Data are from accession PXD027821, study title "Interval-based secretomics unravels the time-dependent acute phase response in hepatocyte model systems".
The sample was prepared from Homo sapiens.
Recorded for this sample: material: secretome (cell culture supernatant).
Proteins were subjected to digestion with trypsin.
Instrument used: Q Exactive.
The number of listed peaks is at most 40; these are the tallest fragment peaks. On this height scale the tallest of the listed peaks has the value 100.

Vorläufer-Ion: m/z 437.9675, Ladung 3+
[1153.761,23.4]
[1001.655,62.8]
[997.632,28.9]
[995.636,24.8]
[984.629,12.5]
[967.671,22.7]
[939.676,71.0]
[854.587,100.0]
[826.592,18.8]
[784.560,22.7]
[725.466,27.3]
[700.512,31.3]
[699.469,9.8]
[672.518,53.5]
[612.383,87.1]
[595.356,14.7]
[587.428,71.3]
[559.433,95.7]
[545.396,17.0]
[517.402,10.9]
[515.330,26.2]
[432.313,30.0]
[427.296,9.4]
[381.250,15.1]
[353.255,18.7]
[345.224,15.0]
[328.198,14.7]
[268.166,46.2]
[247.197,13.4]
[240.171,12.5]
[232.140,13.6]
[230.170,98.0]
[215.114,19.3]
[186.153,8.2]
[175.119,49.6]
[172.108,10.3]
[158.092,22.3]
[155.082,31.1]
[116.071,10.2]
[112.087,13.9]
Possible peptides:
#1 (tmt)-K(tmt)LPGIIGR (confident)
Molecular formula: C55[13C]8H112N14[15N]2O13
Theoretical neutral mass: 1310.8804 Da
Cleavages seen: 7 of 7
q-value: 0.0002
From protein: Histamine N-methyltransferase (HNMT, P50135)
Location: 39-46
Species: Homo sapiens
Measured neutral mass: 1310.881 Da
Fragment annotation:
[1153.761,23.4] unknown
[1001.655,62.8] unknown
[997.632,28.9] unknown
[995.636,24.8] unknown
[984.629,12.5] unknown
[967.671,22.7] b5
[939.676,71.0] a5
[854.587,100.0] b4
[826.592,18.8] a4
[784.560,22.7] unknown
[725.466,27.3] y7
[700.512,31.3] b2
[699.469,9.8] unknown
[672.518,53.5] a2
[612.383,87.1] y6
[595.356,14.7] y6-NH3
[587.428,71.3] b1
[559.433,95.7] a1
[545.396,17.0] unknown
[517.402,10.9] unknown
[515.330,26.2] y5
[432.313,30.0] unknown
[427.296,9.4] unknown
[381.250,15.1] int. LPGI
[353.255,18.7] unknown
[345.224,15.0] y3
[328.198,14.7] y3-NH3
[268.166,46.2] int. LPG
[247.197,13.4] unknown
[240.171,12.5] unknown
[232.140,13.6] y2
[230.170,98.0] tag ion
[215.114,19.3] y2-NH3
[186.153,8.2] unknown
[175.119,49.6] y1
[172.108,10.3] unknown
[158.092,22.3] y1-NH3
[155.082,31.1] int. PG
[116.071,10.2] unknown
[112.087,13.9] Imm-R-NH3